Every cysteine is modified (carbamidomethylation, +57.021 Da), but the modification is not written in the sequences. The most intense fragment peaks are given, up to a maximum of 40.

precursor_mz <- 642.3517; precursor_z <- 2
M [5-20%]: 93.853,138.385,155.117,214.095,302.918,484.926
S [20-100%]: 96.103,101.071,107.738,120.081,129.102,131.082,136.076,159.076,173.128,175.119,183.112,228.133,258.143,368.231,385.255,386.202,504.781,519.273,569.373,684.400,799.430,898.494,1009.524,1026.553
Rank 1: SAVQVDDAIPIR [almost certain]
Formula: C55H94N16O19
Error: +0.6 ppm
Explained intensity: 69%
Bonds covered: 8 of 11
Protein match: Coatomer subunit beta (ASPBRDRAFT_174744, A0A1L9UQ15)
Position in protein: 675-686
Neutral mass: 1282.689 Da
Fragment ions: 101.07 immonium Q; 131.08 a2; 159.08 b2; 175.12 y1; 228.13 int. VQ; 258.14 b3; 368.23 y3-NH3; 385.26 y3; 386.20 b4; 504.78 y9-H2O 2+; 569.37 y5; 684.40 y6; 799.43 y7; 898.49 y8; 1009.52 y9-NH3; 1026.55 y9

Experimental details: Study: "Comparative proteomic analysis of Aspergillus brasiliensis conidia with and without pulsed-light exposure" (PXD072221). Sample source (organism): Aspergillus brasiliensis CBS 101740. Digestion enzyme: trypsin. Instrument | Q Exactive HF.